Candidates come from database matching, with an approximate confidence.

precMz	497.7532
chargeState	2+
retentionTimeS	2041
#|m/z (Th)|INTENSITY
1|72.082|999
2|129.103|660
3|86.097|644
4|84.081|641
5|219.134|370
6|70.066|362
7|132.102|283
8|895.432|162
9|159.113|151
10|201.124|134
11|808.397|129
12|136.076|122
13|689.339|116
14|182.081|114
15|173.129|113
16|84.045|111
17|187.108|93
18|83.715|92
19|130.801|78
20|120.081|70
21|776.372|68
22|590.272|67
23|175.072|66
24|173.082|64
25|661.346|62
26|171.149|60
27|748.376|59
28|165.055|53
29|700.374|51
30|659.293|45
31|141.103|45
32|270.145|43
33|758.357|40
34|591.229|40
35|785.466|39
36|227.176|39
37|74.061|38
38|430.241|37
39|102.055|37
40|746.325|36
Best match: VSSRMQSSI
Confidence: very strong
Lower-ranked matches: n/a
Mods: none; Calculated mass: 993.4913 Da; From protein: Ubiquitin carboxyl-terminal hydrolase 9X (USP9X, Q93008); Observed mass: 993.492 Da
Peaks accounted for: 132.102 -> y1 +I; 219.134 -> y2 +S; 808.397 -> y7; 895.432 -> y8 +S; 187.108 -> b2 +VS; 430.241 -> b4 +SR; 689.339 -> b6 +MQ; 776.372 -> b7 +S; 201.124 -> y2-H2O; 758.357 -> b7-H2O; 159.113 -> a2; 661.346 -> a6; 748.376 -> a7; 175.072 -> internal SS; 72.082 -> Imm-V; 84.045 -> Imm-Q-NH3; 86.097 -> Imm-L/I

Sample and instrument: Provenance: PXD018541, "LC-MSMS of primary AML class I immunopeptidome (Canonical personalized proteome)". Biological source: Homo sapiens. The sample: material: leukemic blasts; clinical group: acute myeloid leukemia; extract: MHC class I peptides. Digestion protocol: none (no protease). Measurements were performed with Q Exactive HF as the instrument.